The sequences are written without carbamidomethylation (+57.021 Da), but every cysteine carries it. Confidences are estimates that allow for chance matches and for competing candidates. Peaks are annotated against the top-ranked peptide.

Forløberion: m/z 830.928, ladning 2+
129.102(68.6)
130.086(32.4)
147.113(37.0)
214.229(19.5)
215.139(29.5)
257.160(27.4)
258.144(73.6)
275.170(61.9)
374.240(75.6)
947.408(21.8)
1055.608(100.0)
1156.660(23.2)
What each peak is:
147.11	y1 +K
275.17	y2 +Q
374.24	y3 +V
1055.61	y9
1156.66	y10 +T
129.10	y1-H2O
130.09	y1-NH3
257.16	y2-H2O
258.14	y2-NH3
215.14	a2
Peptide call: ELDM(+15.99)TPEKVVEVQK (confidence 90%)
Elemental formula: C71H121N17O26S
Calculated mass: 1659.8389 Da
Matched intensity: 93%
Bond coverage: 5 of 13
Protein: RNA polymerase sigma factor (NMQ05_08380, A0ACD4BAZ8)
Protein positions: 286-299
Neutral mass: 1659.841 Da
Order not shown by the fragments: E1-M4, P6-E11

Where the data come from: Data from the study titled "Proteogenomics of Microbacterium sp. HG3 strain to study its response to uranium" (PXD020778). The sample comes from Microbacterium sp. Conditions of this sample: strain: HG3. Digestion enzyme: trypsin. For these measurements the instrument was Q Exactive HF.